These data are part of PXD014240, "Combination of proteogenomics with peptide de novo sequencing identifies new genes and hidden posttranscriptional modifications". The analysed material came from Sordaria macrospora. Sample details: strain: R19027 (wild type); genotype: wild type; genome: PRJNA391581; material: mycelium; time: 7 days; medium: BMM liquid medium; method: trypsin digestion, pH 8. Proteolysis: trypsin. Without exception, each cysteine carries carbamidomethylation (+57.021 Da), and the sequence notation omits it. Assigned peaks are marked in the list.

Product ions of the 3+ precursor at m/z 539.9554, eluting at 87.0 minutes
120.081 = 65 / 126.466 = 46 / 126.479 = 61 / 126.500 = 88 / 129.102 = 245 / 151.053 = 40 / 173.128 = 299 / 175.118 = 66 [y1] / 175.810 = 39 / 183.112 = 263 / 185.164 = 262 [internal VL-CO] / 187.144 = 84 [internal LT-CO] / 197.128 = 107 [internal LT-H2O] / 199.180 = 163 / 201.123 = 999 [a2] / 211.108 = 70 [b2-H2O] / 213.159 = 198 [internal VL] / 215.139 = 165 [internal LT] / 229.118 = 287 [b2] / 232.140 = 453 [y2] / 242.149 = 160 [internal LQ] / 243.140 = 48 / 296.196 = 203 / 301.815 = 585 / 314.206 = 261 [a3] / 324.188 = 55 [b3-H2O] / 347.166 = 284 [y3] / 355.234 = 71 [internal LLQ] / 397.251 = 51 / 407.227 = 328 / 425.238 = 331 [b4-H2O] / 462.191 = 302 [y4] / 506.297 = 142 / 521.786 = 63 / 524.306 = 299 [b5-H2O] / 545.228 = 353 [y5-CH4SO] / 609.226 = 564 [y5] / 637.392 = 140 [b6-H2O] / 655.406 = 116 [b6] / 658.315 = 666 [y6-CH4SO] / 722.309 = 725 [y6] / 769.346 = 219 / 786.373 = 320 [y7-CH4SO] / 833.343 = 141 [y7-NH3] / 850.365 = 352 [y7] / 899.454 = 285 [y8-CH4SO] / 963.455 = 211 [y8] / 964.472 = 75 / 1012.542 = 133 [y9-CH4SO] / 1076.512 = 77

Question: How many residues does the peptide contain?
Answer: 14 residues in total.

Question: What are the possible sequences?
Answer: EVLTVLLQLM[+15.9949]DDGR, probability 0.99

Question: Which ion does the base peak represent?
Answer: m/z: 201.123 | Ion: a2 | Description: the first 2 residues (EV), charge 1+, minus CO

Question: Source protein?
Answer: Clp R domain-containing protein (SMACR_08097, A0A8S8ZQW4), residues 715 to 728.

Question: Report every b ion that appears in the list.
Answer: b2 and b6.

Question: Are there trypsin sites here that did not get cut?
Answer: Missed sites: 0.